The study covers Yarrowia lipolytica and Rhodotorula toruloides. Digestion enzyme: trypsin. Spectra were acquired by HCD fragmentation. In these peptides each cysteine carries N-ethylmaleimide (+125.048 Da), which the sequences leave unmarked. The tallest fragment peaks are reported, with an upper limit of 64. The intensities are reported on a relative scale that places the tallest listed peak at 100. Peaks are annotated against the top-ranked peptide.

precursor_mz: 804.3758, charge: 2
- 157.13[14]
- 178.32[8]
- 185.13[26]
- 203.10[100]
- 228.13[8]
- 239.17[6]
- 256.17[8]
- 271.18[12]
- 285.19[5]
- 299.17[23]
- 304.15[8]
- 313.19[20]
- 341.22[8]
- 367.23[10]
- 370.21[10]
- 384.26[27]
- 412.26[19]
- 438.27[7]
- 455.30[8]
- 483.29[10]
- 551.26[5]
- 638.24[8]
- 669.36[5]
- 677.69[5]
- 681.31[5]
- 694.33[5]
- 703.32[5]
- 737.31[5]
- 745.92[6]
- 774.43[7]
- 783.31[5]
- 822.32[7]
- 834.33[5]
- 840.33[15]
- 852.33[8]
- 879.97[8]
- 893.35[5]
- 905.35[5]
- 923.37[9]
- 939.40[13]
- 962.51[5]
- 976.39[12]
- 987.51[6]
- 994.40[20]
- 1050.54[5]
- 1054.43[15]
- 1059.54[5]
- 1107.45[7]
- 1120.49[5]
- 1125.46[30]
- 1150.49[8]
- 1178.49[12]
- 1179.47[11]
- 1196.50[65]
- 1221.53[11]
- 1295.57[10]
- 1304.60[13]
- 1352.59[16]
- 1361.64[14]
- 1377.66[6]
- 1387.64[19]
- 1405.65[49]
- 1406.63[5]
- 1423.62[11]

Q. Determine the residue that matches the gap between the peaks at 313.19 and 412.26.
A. Between the peaks lies a gap of 99.07, matching valine (V), for which the residue mass is 99.07.

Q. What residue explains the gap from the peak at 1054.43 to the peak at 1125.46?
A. Here the gap is 71.03, a match for alanine (A) with its residue mass of 71.04.

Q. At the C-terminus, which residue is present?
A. Serine, written S.

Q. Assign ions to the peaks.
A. y(2) = 203.10, y(3) = 304.15, y(6) = 783.31, y(7) = 840.33, y(8) = 939.40, y(9) = 1054.43, y(10) = 1125.46, y(11) = 1196.50, y(12) = 1295.57, y(13) = 1352.59, y(14) = 1423.62, b(2) = 185.13, b(3) = 256.17, b(4) = 313.19, b(5) = 412.26, b(6) = 483.29, b(8) = 669.36, b(11) = 962.51, b(13) = 1304.60, b(14) = 1405.65, b(14)^2 = 703.32, y(7)-18 = 822.32, y(10)-18 = 1107.45, y(11)-18 = 1178.49, y(11)-17 = 1179.47, b(14)-18 = 1387.64, b(14)-18^2 = 694.33, a(2) = 157.13, a(4) = 285.19, a(5) = 384.26, a(6) = 455.30, a(14) = 1377.66, internal-AGV = 228.13, internal-AAGV = 299.17

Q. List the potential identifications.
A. LAAGVAADVGHCNTPS (almost certain, 99%)

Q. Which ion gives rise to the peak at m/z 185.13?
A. The ion b(2) gives the peak at m/z 185.13; it corresponds to the first 2 residues (LA), charge 1+.

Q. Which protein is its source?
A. malate dehydrogenase (FGENESH: predicted gene_15.109, A0A0K3CQJ5, Rhodotorula toruloides), residues 2144 to 2159 (other genes whose proteins hold it: 3).

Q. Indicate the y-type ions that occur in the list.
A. y2, y3, y6, y7, y8, y9, y10, y11, y12, y13 and y14.

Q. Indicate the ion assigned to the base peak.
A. The peak at m/z 203.10 is the ion y(2), which here means the last 2 residues (PS), charge 1+.